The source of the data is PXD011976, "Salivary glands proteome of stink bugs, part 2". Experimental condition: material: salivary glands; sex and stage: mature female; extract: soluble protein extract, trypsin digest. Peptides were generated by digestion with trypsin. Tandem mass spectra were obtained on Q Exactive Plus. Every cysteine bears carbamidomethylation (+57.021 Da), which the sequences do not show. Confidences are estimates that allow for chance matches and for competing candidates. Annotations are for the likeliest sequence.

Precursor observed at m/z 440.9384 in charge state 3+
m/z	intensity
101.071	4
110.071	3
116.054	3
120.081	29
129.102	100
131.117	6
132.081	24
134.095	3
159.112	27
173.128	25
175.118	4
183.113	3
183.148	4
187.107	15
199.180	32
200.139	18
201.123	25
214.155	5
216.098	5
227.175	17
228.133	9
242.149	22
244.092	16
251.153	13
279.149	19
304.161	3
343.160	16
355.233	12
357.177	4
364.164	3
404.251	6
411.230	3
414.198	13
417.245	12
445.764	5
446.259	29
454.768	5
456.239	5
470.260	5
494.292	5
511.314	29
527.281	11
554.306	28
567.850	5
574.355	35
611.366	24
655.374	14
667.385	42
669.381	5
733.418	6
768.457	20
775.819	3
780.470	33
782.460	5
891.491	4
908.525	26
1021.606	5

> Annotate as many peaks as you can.
  175.12 y1
  304.16 y2
  417.25 y3
  554.31 y4
  667.39 y5
  780.47 y6
  908.53 y7
  454.77 y7++
  1021.61 y8
  511.31 y8++
  567.85 y9++
  611.37 y10++
  187.11 b2
  891.49 y7-NH3
  445.76 y7-H2O++
  446.26 y7-NH3++
  159.11 a2
  355.23 internal LLQ
  101.07 imm. Q
  110.07 imm. H

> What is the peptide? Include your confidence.
VSLLQILHLER
Est. probability: 99%

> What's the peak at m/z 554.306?
Ion y4 is the peak at m/z 554.306: the last 4 residues (HLER), charge 1+.

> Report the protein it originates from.
RAD50-interacting protein 1 (NEZAVI_LOCUS1995, A0A9P0E4T1), residues 468 to 478.